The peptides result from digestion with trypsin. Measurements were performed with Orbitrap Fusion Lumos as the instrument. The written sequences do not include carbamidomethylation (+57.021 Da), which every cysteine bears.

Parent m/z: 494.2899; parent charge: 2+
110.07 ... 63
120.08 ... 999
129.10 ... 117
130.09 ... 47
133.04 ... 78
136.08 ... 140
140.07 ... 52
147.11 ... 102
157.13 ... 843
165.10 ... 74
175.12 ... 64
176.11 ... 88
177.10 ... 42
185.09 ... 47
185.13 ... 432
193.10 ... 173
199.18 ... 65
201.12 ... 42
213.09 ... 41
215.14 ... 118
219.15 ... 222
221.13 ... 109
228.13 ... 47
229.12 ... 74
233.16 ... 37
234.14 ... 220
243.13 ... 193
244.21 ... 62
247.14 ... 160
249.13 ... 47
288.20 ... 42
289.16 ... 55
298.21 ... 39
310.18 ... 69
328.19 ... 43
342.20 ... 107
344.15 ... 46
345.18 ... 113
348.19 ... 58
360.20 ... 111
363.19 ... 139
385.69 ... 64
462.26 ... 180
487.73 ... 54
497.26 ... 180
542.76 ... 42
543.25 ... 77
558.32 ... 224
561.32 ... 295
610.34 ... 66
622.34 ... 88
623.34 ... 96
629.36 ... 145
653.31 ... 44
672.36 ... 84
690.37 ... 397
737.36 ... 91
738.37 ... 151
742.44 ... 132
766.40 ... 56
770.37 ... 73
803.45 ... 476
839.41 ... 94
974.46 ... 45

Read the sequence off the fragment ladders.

The precursor's neutral mass is 986.565 Da, given m/z 494.2899 and charge 2+.

Take water plus a proton (19.018) as the start and read the y series from the C-terminus:
y1 147.11: +128.09 = K
y2 234.14: +87.03 = S
y3 363.19: +129.05 = E
y4 462.26: +99.07 = V
y5 561.32: +99.06 = V
y6 690.37: +129.05 = E
y7 803.45: +113.08 = L/I
From the end of the y ladder to the whole peptide (MH+): 184.12 = a gap, perhaps A + L/I

b ions: N-terminus first, starting mass one proton (1.007):
b2 185.13: +184.12 = a gap, perhaps A + L/I
b3 298.21: +113.08 = L/I

From these steps alone: (184.12 Da)LEVVESK. Leu and Ile weigh the same, so both are written L.

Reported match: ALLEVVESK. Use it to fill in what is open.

The gap of 184.12 is AL, calculated 184.121.
Its calculated mass is 986.565 Da, and the precursor gives 986.565.

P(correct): 99%
Annotation:
y1-H2O+ 129.10
y1-NH3+ 130.09
y1+ 147.11
a2+ 157.13
b2+ 185.13
y2+ 234.14
b3+ 298.21
internal EVV-H2O 310.18
internal EVV 328.19
internal LEV 342.20
y3-H2O+ 345.18
y3+ 363.19
y4+ 462.26
y5+ 561.32
y6-H2O+ 672.36
y6+ 690.37
y7+ 803.45